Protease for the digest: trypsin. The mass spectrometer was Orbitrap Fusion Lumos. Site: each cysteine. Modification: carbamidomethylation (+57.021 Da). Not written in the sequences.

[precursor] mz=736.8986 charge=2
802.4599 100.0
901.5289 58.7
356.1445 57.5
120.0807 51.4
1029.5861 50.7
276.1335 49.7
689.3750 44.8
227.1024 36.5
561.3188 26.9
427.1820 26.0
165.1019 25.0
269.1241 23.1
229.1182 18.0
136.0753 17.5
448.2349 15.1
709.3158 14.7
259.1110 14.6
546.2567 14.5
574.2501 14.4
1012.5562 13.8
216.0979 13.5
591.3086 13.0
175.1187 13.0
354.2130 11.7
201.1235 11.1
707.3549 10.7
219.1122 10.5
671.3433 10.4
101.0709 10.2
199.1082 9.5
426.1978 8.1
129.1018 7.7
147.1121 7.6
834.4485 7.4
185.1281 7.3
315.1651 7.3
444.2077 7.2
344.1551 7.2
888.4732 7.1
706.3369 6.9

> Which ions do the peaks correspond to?
175.1187,y1 +R
448.2349,y3 +CL
561.3188,y4 +L
689.3750,y5 +Q
802.4599,y6 +L
901.5289,y7 +V
1029.5861,y8 +Q
229.1182,b2 +LD
444.2077,b4 +SQ
1012.5562,y8-NH3
426.1978,b4-H2O
427.1820,b4-NH3
201.1235,a2
216.0979,int. SQ
344.1551,int. SQQ
101.0709,Imm-Q

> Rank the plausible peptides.
LDSQQVLQLCLR, probability 99%

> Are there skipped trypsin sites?
None present.

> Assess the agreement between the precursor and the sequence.
The theoretical value, m/z 736.8981, yields a relative error of +0.6 ppm.

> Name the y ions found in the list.
y1, y3, y4, y5, y6, y7 and y8.

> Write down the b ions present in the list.
b2 and b4.